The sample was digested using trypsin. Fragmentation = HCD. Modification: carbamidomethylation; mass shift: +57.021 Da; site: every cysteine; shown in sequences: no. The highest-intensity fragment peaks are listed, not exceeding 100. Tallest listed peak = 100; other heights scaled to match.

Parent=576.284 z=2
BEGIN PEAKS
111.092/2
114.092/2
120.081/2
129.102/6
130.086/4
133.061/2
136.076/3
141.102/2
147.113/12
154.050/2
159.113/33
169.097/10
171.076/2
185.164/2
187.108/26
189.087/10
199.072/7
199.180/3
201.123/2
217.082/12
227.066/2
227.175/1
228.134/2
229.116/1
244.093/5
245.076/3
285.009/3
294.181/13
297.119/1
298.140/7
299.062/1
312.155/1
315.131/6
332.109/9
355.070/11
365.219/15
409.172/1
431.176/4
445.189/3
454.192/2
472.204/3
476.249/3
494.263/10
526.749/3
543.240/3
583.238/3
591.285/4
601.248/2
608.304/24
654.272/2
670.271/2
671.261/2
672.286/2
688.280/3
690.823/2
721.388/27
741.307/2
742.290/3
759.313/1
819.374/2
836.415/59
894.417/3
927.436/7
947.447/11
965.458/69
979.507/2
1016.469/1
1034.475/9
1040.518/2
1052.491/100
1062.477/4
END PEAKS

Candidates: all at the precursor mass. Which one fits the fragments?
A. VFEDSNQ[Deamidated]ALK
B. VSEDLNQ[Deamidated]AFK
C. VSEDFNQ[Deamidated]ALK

Best fit: B
How many b and y ions does each candidate match? 3 for A, 12 for B and 8 for C.

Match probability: 95%
Marked peaks: 147.11 (y1) | 294.18 (y2) | 365.22 (y3) | 494.26 (y4) | 608.30 (y5) | 721.39 (y6) | 836.42 (y7) | 965.46 (y8) | 1052.49 (y9) | 526.75 (y9(2+)) | 187.11 (b2) | 431.18 (b4) | 129.10 (y1-18) | 130.09 (y1-17) | 476.25 (y4-18) | 947.45 (y8-18) | 1034.48 (y9-18) | 169.10 (b2-18) | 298.14 (b3-18) | 159.11 (a2) | 189.09 (internal SE-28) | 199.07 (internal SE-18) | 201.12 (internal DL-28) | 217.08 (internal SE) | 227.07 (internal ED-18) | 228.13 (internal LN) | 229.12 (internal DL) | 244.09 (internal NQ[Deamidated]) | 245.08 (internal ED) | 315.13 (internal NQ[Deamidated]A) | 332.11 (internal SED) | 472.20 (internal EDLN) | 120.08 (immonium F)